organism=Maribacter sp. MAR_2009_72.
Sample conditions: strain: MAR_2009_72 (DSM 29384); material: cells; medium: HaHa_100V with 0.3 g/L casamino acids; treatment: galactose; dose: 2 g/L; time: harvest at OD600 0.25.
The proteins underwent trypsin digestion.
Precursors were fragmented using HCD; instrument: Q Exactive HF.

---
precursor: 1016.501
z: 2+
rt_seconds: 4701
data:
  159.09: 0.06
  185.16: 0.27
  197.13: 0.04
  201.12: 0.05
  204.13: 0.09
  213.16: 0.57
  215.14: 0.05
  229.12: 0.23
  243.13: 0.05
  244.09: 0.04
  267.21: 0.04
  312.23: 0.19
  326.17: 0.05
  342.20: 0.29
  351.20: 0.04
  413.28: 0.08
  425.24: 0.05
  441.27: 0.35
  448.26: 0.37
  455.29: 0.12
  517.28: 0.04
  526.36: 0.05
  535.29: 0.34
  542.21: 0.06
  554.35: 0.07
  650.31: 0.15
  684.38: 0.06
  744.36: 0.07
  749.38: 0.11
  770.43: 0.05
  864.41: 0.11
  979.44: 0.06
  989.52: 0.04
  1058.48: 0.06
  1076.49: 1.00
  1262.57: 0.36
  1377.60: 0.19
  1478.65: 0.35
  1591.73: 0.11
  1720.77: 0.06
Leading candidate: VLVEITDWPDDVDSPFGK
Chance of being right: 99%
Alternatives: none in contention
Modifications: none
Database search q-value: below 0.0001
Observed mass: 2030.987 Da
Fragment assignments: 1076.49 (y10); 213.16 (b2); 448.26 (y4); 1262.57 (y11); 1478.65 (y13); 441.27 (b4); 535.29 (y5); 342.20 (internal-LVE); 185.16 (a2); 229.12 (internal-VE); 312.23 (b3); 1377.60 (y12); 650.31 (y6); 455.29 (internal-LVEI); 864.41 (y8); 749.38 (y7); 1591.73 (y14); 204.13 (y2); 413.28 (a4); 554.35 (b5); 159.09 (imm W); 1058.48 (y10-H2O); 1720.77 (y15); 542.21 (internal-PDDVD); 979.44 (y9); 215.14 (internal-IT); 243.13 (internal-EI); 201.12 (internal-VE-CO); 526.36 (a5); 770.43 (b7); 351.20 (y3); 517.28 (y5-H2O); 197.13 (internal-IT-H2O)